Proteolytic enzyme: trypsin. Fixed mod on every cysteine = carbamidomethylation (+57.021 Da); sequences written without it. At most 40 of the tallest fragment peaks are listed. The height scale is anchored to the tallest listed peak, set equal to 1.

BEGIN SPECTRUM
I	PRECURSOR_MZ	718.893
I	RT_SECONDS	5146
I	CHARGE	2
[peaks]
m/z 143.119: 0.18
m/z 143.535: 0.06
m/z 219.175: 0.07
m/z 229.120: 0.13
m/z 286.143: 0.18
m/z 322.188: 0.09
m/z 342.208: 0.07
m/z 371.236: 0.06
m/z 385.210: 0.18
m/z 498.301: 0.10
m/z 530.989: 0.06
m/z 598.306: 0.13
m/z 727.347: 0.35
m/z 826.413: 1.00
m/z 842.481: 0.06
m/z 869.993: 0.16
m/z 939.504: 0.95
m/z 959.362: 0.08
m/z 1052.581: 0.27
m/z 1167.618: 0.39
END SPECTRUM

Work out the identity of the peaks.
int LD 229.120; int GLD 286.143; y2 322.188; int LDL 342.208; b4 385.210; b5 498.301; y4 598.306; y5 727.347; y6 826.413; y7 939.504; y8 1052.581; y9 1167.618

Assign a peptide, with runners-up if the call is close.
#1 VGLDLLVEFEFR [firm]

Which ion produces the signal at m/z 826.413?
The ion y6 gives the peak at m/z 826.413; it corresponds to the last 6 residues (VEFEFR), charge 1+.

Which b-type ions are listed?
b4 and b5.